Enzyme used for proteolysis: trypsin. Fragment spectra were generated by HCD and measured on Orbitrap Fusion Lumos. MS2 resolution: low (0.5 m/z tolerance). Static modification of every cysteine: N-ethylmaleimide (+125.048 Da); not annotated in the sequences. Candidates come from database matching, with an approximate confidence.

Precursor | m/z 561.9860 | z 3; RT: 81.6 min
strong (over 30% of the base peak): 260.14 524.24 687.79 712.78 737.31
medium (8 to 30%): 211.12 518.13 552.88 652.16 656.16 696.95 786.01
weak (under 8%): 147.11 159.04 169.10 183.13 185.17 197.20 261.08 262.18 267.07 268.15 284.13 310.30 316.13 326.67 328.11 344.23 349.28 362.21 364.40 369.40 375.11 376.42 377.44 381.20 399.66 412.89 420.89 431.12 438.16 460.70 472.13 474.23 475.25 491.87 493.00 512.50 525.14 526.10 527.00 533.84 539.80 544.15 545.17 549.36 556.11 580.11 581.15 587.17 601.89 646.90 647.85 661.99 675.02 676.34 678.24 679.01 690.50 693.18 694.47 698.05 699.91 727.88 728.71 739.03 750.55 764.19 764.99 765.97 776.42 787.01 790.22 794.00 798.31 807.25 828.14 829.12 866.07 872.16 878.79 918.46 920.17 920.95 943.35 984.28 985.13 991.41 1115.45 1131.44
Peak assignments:
524.24: y(14)+++
737.31: y(13)++
687.79: y(12)++
260.14: y(2)
712.78: b(13)++
786.01: y(14)++
652.16: y(11)++
696.95: y(6)
552.88: b(6)
211.12: b(2)
518.13: y(14)-H2O+++
798.31: y(7)
472.13: y(4)
1131.44: y(9)
984.28: y(8)
698.05: y(6) iso1
375.11: y(3)
Possible identities:
* LPVATAFWTPKPDLK - 0.99
PTMs: none
Explained intensity: 50%
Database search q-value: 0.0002
Observed mass: 1682.936 Da
Order taken from the database: T5-A6, P10-K11, L14-K15